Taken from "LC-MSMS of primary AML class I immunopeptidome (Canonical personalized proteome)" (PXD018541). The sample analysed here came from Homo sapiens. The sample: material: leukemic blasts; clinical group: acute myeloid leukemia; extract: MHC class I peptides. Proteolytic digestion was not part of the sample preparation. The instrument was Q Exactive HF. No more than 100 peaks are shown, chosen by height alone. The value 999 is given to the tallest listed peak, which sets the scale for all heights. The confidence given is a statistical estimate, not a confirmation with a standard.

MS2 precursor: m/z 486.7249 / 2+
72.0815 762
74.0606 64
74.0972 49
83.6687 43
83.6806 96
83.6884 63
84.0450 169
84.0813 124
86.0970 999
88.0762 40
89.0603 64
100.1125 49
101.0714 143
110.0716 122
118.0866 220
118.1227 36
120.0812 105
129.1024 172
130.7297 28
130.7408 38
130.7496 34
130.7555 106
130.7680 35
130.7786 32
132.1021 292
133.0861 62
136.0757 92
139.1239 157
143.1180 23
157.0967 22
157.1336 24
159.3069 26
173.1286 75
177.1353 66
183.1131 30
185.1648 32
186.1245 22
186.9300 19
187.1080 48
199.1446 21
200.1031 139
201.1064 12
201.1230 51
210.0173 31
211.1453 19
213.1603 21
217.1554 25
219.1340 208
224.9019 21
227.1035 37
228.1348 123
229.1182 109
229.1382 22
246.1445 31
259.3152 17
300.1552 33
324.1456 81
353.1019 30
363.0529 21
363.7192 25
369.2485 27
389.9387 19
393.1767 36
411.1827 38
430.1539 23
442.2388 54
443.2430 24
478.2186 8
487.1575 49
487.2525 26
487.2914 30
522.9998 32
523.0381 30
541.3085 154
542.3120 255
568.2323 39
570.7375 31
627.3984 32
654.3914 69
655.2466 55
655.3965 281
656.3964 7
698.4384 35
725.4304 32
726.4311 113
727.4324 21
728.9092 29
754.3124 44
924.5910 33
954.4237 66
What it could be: {"WHSEDVSL": "secure"}
Mods: none | Backbone bonds with an ion: 4 of 7 | Protein's organism: Homo sapiens | Neutral mass: 971.435 Da | Order taken from the database: W1-H2, S3-D5
What each peak is:
- immonium L/I, 86.0970
- immonium V, 72.0815
- y1, 132.1021
- y2, 219.1340
- immonium E-H2O, 84.0450
- immonium H, 110.0716
- b2, 324.1456
- b5, 655.2466
- y2-H2O, 201.1230
- b6, 754.3124